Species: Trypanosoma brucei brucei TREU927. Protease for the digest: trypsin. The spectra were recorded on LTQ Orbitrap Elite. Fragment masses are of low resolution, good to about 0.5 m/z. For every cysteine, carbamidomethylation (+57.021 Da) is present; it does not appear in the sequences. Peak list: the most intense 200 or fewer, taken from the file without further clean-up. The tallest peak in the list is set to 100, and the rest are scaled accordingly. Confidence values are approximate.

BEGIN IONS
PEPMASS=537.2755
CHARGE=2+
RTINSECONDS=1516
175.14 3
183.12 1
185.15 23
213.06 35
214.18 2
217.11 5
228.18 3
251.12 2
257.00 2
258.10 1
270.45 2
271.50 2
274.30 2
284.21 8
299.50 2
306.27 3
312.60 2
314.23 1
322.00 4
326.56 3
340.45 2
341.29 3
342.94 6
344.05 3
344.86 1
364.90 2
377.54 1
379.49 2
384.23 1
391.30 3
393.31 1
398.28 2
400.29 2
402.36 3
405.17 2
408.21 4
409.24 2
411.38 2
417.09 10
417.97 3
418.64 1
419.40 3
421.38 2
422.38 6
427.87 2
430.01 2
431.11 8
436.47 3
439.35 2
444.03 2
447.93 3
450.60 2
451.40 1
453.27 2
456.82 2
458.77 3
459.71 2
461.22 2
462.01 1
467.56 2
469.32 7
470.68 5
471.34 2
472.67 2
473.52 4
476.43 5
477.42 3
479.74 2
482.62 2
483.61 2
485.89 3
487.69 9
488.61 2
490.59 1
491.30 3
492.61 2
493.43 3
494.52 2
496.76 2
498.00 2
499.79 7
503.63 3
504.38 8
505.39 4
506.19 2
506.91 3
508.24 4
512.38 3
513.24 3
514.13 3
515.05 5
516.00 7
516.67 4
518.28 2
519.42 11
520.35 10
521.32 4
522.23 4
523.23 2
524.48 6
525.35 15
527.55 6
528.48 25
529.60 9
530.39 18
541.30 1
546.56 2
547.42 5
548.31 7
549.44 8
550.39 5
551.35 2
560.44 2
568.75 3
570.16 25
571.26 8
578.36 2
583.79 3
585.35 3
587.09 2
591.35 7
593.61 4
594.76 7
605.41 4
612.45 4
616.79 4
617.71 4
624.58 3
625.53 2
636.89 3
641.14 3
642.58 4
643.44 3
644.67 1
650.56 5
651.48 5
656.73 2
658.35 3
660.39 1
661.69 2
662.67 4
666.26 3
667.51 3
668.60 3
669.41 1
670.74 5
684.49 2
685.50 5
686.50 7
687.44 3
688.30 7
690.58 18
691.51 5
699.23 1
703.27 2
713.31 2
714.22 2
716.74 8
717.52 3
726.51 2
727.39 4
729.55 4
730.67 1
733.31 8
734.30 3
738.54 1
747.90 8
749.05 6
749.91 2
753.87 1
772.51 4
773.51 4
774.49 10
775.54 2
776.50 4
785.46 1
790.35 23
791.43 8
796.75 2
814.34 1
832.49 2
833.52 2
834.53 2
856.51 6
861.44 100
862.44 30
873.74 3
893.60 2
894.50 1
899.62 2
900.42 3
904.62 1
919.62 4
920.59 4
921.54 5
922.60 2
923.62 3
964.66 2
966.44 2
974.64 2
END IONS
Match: VLAGYTYMR
Est. probability: 99%
Alternatives: none found
Elemental formula: C49H76N12O13S
Mass error: -1.0 ppm
Explained intensity: 34%
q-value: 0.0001
Species: Trypanosoma brucei
Measured neutral mass: 1072.536 Da
Peaks accounted for:
ion	m/z
y1	175.14
y4	570.16
y5	733.31
y6	790.35
y7	861.44
y7²⁺	431.11
y8²⁺	487.69
b2	213.06
b3	284.21
b4	341.29
b6	605.41
a2	185.15
prec-H2O²⁺	528.48
y4+i	571.26
y5+i	734.30
y6+i	791.43
y7+i	862.44